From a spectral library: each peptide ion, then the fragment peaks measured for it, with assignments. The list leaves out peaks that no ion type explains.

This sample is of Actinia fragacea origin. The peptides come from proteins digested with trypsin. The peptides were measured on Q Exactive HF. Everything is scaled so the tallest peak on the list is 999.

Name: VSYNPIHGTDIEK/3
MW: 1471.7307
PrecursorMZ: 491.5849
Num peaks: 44
102.055 147 imm E
110.071 299 imm H
129.102 526 y1-H2O
130.086 338 y1-NH3
136.075 999 imm Y
147.112 563 y1
159.112 613 a2
183.149 277 int. PI-CO
187.107 423 b2
211.144 83 int. PI
212.102 80 int. NP
223.107 787 int. SY-CO
233.091 170 int. SY-H2O
251.102 383 int. SY
251.150 53 int. IH
258.144 226 y2-H2O
274.102 51 int. GTD
276.154 171 y2
278.113 312 int. YN
325.186 93 int. NPI
348.202 89 int. PIH
365.143 139 int. SYN
389.238 172 y3
400.199 378 y7 2+
411.161 117 int. HGTD
456.741 106 y8 2+
462.196 85 int. SYNP
496.258 71 y9-H2O 2+
504.265 66 y4
505.268 542 y9 2+
553.778 82 y10-NH3 2+
562.289 288 y10 2+
605.310 94 y5
621.297 155 int. PIHGTD
643.820 82 y11 2+
644.320 85 y6-H2O
662.333 609 y6
687.336 242 y12 2+
781.375 98 y7-H2O
799.392 985 y7
912.475 161 y8
991.512 86 y9-H2O
1009.527 762 y9
1123.572 110 y10
Confidence: 99%